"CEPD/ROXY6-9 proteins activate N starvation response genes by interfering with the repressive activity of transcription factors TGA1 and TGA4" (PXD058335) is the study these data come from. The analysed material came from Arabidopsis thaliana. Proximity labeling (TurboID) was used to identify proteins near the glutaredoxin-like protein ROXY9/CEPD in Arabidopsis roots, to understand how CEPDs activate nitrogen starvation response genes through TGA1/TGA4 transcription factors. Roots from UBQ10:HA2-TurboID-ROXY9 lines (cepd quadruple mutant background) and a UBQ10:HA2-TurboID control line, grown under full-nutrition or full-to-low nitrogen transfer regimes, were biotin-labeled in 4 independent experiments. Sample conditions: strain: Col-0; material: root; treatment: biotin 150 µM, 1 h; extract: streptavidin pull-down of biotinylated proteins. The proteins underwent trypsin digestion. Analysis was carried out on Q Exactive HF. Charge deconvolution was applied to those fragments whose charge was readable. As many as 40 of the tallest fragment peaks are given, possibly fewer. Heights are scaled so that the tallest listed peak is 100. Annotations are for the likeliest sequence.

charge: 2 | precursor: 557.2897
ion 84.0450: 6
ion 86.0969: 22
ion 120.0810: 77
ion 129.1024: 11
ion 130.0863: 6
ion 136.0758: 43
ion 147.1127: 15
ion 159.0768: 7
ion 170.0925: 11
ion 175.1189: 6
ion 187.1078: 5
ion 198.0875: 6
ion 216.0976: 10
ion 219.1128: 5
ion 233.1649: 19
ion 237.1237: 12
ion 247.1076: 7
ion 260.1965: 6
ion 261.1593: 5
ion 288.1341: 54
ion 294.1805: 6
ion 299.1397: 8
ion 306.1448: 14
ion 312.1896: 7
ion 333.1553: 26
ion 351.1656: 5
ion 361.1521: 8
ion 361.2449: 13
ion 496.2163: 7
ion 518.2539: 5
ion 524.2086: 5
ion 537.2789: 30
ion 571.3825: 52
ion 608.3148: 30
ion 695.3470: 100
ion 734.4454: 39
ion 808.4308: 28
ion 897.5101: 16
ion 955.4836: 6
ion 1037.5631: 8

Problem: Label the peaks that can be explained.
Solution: Imm-L/I at 86.10, Imm-F at 120.08, b2 at 159.08, y1 at 175.12, internal-SAG-18 at 198.09, internal-SAG at 216.10, internal-FI-28 at 233.16, internal-FI at 261.16, b3-18 at 288.13, b3 at 306.14, internal-AGGF at 333.16, y5 at 537.28, y6 at 608.31, y7 at 695.35, y8 at 808.43

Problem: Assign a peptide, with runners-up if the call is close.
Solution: GTFISAGGFTR
Confidence in the match: confident, 99%

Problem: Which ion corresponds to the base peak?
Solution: The m/z 695.3470 peak is y7, meaning the last 7 residues (SAGGFTR), charge 1+.

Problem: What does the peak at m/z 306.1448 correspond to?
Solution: m/z 306.1448 is identified as b3, representing the first 3 residues (GTF), charge 1+.

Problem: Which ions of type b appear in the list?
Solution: b2 and b3.